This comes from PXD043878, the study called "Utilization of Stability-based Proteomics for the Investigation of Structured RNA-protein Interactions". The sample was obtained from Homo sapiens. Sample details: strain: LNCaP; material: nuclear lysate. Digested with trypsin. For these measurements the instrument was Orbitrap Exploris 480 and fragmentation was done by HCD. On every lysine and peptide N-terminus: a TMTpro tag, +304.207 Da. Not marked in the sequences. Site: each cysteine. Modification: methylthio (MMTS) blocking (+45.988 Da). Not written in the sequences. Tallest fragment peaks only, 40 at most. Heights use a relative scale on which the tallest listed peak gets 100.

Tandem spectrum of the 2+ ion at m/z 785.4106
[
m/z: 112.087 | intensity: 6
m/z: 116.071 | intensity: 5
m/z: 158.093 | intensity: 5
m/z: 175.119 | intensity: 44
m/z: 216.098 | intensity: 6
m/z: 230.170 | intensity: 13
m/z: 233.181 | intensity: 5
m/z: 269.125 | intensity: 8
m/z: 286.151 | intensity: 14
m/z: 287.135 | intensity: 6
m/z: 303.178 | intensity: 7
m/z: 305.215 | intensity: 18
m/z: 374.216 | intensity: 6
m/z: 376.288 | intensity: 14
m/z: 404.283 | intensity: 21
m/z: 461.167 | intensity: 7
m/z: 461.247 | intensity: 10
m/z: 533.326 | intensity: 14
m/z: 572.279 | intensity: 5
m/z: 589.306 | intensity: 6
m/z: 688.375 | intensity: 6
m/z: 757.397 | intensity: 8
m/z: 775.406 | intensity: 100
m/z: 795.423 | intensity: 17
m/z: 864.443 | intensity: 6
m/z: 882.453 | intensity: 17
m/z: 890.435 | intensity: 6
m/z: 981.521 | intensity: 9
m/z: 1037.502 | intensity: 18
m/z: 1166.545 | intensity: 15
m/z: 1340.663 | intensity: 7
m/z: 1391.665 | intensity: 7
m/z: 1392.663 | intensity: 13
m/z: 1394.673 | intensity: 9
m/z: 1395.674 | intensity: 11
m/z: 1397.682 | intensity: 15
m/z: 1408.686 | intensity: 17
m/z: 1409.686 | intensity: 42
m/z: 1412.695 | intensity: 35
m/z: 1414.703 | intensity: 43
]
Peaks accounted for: 175.119 = y1; 303.178 = y2; 374.216 = y3; 461.247 = y4; 589.306 = y5; 688.375 = y6; 775.406 = y7; 890.435 = y8; 1037.502 = y9; 1166.545 = y10; 404.283 = b1; 533.326 = b2; 795.423 = b4; 882.453 = b5; 981.521 = b6; 158.093 = y1-NH3; 286.151 = y2-NH3; 572.279 = y5-NH3; 757.397 = y7-H2O; 864.443 = b5-H2O; 376.288 = a1; 216.098 = internal-QS; 269.125 = internal-QSA-H2O; 287.135 = internal-QSA; 112.087 = Imm-R-NH3; 305.215 = cleaved tag
Top candidate: VEFDSVQSAQR (confident, 99%)
Calculated monoisotopic mass: 1568.8119 Da; Matched intensity: 63%; Bond coverage: 10 of 10; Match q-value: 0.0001; From protein: Heterogeneous nuclear ribonucleoprotein L (HNRNPL, P14866); Specificity: one end was not made by the enzyme